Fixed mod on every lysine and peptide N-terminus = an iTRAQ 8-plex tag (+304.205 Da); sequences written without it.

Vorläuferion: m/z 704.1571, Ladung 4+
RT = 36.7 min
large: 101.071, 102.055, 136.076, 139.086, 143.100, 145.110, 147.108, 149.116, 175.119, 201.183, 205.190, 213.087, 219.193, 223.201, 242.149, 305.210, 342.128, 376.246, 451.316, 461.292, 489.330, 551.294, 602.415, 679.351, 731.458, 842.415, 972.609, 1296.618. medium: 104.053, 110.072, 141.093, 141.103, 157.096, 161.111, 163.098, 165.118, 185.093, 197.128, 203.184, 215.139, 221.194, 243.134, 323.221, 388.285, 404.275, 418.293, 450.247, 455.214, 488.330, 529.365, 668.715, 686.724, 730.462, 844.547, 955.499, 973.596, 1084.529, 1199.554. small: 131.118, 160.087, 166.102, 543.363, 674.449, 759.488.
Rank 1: ALLELQLKPDELYQTFQR, probability 99%
Modified residues: only the fixed ones
Mass error: +1.6 ppm
Backbone bonds with an ion: 15 of 17
Peak annotations: 101.071 is imm Q; 102.055 is imm E; 136.076 is imm Y; 175.119 is y1; 185.093 is internal PD-CO; 213.087 is internal PD; 215.139 is internal LE-CO; 242.149 is internal LQ; 243.134 is internal LE; 305.210 is intact tag; 342.128 is internal PDE; 376.246 is b1; 450.247 is y3; 455.214 is internal PDEL; 489.330 is b2; 551.294 is y4; 602.415 is b3; 674.449 is internal QLK; 679.351 is y5; 731.458 is b4; 759.488 is b8++; 842.415 is y6; 844.547 is b5; 955.499 is y7; 972.609 is b6; 1084.529 is y8; 1199.554 is y9; 1296.618 is y10

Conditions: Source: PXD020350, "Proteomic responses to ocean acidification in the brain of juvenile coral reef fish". In terms of species, the sample is from Acanthochromis polyacanthus. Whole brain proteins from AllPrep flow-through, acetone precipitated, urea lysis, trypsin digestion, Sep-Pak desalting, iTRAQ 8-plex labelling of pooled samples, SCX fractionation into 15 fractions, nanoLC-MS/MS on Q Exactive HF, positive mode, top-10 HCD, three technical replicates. Recorded for this sample: material: whole brain; time: juvenile, 5 weeks old; extract: protein, tryptic peptides, SCX fractionated; mixed channels: control and elevated CO2 (short-term, long-term, inter-generational) for sensitive and tolerant parental phenotypes. The protease used was trypsin. Recorded on Q Exactive HF.